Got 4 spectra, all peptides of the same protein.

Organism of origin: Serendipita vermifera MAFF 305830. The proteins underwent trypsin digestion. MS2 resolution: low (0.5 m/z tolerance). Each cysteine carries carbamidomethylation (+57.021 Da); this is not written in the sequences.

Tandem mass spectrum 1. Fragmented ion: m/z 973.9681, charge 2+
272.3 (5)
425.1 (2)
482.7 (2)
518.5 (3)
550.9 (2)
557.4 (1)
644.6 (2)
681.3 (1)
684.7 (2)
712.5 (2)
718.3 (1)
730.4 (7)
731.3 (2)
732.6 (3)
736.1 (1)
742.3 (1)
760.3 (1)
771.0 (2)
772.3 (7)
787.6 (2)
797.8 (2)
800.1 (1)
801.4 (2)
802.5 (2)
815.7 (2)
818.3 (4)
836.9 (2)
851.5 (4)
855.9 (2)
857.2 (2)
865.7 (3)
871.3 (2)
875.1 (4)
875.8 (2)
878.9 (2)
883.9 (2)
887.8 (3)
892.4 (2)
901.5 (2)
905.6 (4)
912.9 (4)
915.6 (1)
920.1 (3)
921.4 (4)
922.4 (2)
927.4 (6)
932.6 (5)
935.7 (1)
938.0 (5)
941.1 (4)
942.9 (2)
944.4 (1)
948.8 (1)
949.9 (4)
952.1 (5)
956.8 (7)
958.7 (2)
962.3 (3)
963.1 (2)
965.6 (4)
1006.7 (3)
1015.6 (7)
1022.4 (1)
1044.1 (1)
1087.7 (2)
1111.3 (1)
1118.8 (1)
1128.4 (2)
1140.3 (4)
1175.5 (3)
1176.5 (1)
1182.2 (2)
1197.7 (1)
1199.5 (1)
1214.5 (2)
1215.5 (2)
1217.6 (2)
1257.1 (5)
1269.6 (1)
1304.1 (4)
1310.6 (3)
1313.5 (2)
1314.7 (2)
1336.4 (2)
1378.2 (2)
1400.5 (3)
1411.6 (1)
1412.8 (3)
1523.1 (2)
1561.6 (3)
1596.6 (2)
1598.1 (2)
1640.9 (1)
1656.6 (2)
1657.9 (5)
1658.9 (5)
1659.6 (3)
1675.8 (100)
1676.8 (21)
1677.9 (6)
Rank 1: YKDEPSVIGWEAANDPR
Probability: 0.99
Lower-ranked matches: nothing close
Marked peaks:
- y2, 272.3
- y7, 772.3
- y9, 1015.6
- b8, 932.6
- b10, 1175.5
- b15, 1675.8
- b15-H2O, 1657.9
- b10+i, 1176.5
- b15+i, 1676.8

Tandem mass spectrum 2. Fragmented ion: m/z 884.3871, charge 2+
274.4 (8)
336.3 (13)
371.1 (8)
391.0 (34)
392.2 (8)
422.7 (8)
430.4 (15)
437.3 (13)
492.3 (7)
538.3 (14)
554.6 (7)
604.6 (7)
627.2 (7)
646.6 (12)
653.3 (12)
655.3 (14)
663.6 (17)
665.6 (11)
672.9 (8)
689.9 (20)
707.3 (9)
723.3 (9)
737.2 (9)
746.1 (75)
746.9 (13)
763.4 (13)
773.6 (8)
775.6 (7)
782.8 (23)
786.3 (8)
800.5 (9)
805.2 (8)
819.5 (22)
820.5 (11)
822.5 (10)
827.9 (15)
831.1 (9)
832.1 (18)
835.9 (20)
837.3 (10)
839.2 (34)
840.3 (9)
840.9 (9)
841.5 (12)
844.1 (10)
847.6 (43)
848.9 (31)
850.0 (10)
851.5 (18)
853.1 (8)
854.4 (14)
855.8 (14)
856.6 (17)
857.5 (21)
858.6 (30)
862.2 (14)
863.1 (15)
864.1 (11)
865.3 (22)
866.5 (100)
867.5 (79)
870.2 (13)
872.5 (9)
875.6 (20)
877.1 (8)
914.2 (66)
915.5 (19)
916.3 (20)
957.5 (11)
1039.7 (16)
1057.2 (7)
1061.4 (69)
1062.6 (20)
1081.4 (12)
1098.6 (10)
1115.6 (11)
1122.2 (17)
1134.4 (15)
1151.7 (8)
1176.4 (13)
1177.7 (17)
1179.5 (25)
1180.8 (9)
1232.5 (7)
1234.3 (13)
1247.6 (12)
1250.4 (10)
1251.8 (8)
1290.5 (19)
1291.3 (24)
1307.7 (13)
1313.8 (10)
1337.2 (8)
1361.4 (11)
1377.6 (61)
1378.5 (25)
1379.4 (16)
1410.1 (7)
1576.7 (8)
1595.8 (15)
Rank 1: NYLSNDFGGM[Oxidation]DTYVR
Probability: 0.99
Lower-ranked matches: nothing close
Marked peaks:
- y2, 274.4
- y3, 437.3
- y4, 538.3
- y5, 653.3
- y6, 800.5
- y7, 857.5
- y8, 914.2
- y9, 1061.4
- y10, 1176.4
- y11, 1290.5
- y12, 1377.6
- y13(2+), 746.1
- b3, 391.0
- b6, 707.3
- b7, 854.4
- b10, 1115.6
- b7-NH3, 837.3
- b14-NH3, 1576.7
- precursor-H2O(2+), 875.6
- b3+i, 392.2
- y9+i, 1062.6
- y12+i, 1378.5

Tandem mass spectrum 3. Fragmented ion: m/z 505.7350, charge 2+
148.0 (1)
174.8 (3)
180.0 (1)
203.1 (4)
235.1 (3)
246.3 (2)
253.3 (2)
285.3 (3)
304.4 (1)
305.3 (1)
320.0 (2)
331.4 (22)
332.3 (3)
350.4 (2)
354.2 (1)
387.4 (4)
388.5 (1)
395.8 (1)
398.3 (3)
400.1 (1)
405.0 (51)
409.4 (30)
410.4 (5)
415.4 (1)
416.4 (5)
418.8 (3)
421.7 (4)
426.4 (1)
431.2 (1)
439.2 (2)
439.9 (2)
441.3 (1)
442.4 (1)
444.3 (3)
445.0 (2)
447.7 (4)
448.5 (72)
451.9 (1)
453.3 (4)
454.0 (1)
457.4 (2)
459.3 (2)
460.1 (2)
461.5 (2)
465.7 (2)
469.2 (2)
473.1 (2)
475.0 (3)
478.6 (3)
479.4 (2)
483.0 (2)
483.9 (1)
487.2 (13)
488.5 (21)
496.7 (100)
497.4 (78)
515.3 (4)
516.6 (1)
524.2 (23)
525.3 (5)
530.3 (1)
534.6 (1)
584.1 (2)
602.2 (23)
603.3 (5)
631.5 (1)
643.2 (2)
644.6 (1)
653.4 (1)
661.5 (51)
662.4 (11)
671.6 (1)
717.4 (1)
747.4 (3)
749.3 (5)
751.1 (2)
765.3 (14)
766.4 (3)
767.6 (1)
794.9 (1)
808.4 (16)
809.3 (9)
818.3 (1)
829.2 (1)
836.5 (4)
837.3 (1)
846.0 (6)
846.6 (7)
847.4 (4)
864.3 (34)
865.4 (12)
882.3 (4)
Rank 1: DSFHDYVK
Probability: 0.99
Lower-ranked matches: nothing close
Marked peaks:
- y2, 246.3
- y3, 409.4
- y4, 524.2
- y5, 661.5
- y5(2+), 331.4
- y6, 808.4
- y6(2+), 405.0
- y7(2+), 448.5
- b2, 203.1
- b4, 487.2
- b5, 602.2
- b6, 765.3
- b7, 864.3
- y5-H2O, 643.2
- precursor-H2O(2+), 496.7
- y3+i, 410.4
- y4+i, 525.3
- b5+i, 603.3
- y5+i, 662.4
- b6+i, 766.4
- y6+i, 809.3
- b7+i, 865.4

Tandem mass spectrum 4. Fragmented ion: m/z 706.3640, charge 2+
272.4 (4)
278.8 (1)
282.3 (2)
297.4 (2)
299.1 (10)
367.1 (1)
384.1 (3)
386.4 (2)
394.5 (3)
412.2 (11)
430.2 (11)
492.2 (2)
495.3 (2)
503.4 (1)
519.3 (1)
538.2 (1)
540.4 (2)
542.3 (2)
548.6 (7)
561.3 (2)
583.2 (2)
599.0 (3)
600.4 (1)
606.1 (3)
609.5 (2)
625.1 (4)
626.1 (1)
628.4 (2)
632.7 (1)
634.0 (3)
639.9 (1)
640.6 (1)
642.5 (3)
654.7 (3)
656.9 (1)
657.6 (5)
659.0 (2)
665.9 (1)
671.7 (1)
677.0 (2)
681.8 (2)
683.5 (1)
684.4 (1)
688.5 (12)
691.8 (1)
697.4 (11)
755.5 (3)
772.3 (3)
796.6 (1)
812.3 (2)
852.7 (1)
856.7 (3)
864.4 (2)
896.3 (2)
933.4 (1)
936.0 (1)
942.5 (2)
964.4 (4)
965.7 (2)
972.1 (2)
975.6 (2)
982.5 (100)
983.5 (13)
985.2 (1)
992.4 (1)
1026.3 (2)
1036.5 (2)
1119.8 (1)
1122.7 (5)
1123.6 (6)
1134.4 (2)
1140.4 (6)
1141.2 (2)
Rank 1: DNSLPLDGTNLPR
Probability: 0.99
Lower-ranked matches: nothing close
Marked peaks:
- y2, 272.4
- y6, 657.6
- y9, 982.5
- y10(2+), 548.6
- b4, 430.2
- b3-H2O, 299.1
- b4-H2O, 412.2
- b9-NH3, 896.3
- b11-H2O, 1122.7
- b11-NH3, 1123.6
- precursor-H2O(2+), 697.4
- y9+i, 983.5

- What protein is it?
  mannan endo-1,4-beta-mannosidase (M408DRAFT_325950, A0A0C3B8J9).

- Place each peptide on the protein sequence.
  DNSLPLDGTNLPR (168-180), NYLSNDFGGMDTYVR (181-195), DSFHDYVK (219-226), YKDEPSVIGWEAANDPR (232-248).

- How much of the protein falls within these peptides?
  53 of 576 residues; coverage 9%.